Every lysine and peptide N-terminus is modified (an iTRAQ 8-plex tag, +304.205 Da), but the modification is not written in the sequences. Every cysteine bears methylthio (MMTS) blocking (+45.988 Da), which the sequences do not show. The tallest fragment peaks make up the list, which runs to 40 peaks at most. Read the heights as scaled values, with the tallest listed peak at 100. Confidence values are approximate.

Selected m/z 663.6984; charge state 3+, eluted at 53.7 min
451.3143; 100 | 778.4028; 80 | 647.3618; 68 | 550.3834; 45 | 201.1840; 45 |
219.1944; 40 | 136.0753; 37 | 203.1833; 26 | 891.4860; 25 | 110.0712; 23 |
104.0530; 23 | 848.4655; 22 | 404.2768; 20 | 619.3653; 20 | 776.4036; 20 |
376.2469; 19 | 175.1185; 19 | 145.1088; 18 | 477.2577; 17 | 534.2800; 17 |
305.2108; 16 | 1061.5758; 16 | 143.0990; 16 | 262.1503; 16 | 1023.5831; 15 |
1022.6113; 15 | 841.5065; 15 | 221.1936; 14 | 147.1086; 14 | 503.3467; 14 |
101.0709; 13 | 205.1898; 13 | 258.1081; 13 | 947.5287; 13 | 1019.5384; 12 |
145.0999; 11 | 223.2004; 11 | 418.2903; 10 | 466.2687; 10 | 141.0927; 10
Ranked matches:
1) GDGLMIQEGSFVK (almost certain)
Modified residues: only the fixed ones; Elemental formula: C74[13C]14H145N21[15N]2O26S; Error: -6.5 ppm; Explained intensity: 49%; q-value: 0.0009
Matched peaks:
451.3143; 100 (y1) | 778.4028; 80 (b5) | 647.3618; 68 (b4) | 550.3834; 45 (y2) | 201.1840; 45 (unassigned) |
219.1944; 40 (unassigned) | 136.0753; 37 (unassigned) | 203.1833; 26 (unassigned) | 891.4860; 25 (b6) | 110.0712; 23 (unassigned) |
104.0530; 23 (immonium M) | 848.4655; 22 (unassigned) | 404.2768; 20 (unassigned) | 619.3653; 20 (a4) | 776.4036; 20 (unassigned) |
376.2469; 19 (unassigned) | 175.1185; 19 (unassigned) | 145.1088; 18 (unassigned) | 477.2577; 17 (b2) | 534.2800; 17 (b3) |
305.2108; 16 (intact tag) | 1061.5758; 16 (unassigned) | 143.0990; 16 (unassigned) | 262.1503; 16 (unassigned) | 1023.5831; 15 (unassigned) |
1022.6113; 15 (unassigned) | 841.5065; 15 (y5) | 221.1936; 14 (unassigned) | 147.1086; 14 (unassigned) | 503.3467; 14 (unassigned) |
101.0709; 13 (immonium Q) | 205.1898; 13 (unassigned) | 258.1081; 13 (internal QE) | 947.5287; 13 (unassigned) | 1019.5384; 12 (b7) |
145.0999; 11 (unassigned) | 223.2004; 11 (unassigned) | 418.2903; 10 (unassigned) | 466.2687; 10 (unassigned) | 141.0927; 10 (unassigned)

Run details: Species of origin: Triticum aestivum. Sample conditions: strain: near-isogenic line pair qDSI.4B.1-8; material: flag leaf; time: 7 days after anthesis; fraction: 8. Digestion protease: trypsin. Acquisition instrument: Q Exactive HF.